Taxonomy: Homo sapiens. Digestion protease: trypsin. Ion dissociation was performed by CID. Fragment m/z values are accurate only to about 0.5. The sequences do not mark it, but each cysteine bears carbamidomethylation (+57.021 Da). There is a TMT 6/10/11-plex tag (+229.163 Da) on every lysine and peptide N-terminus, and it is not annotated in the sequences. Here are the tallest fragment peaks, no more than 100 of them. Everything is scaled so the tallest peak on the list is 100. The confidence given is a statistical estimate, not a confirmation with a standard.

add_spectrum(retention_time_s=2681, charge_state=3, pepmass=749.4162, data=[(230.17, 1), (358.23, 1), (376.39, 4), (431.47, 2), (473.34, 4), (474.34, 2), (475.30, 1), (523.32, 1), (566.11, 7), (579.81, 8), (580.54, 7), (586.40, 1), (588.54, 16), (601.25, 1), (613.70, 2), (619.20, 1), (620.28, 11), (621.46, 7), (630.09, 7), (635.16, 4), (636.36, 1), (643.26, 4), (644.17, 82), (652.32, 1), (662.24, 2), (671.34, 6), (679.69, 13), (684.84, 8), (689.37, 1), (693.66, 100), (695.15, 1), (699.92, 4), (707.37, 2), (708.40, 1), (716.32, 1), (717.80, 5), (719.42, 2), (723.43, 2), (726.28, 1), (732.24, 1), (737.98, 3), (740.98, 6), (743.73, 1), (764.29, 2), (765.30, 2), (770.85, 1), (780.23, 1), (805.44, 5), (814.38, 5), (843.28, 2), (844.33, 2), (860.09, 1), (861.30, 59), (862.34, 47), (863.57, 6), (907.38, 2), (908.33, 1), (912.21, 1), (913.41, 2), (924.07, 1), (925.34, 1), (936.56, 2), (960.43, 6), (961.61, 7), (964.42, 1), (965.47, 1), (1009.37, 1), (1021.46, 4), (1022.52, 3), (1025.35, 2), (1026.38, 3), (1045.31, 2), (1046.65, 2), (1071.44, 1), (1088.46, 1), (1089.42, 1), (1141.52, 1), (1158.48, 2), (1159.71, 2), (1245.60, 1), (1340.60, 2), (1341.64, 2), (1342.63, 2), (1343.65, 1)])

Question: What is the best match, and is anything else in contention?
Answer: SLNVTYGGHQVPGSPFK, secure

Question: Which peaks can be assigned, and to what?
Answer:
579.81 b9++
620.28 y3
643.26 b4
644.17 y16+++ or b10++
693.66 b11++
707.37 y4
708.40 y4 isotope
764.29 y5
861.30 y6
960.43 y7
1021.46 b8
1022.52 b8 isotope

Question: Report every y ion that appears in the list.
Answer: y3, y4, y5, y6 and y7.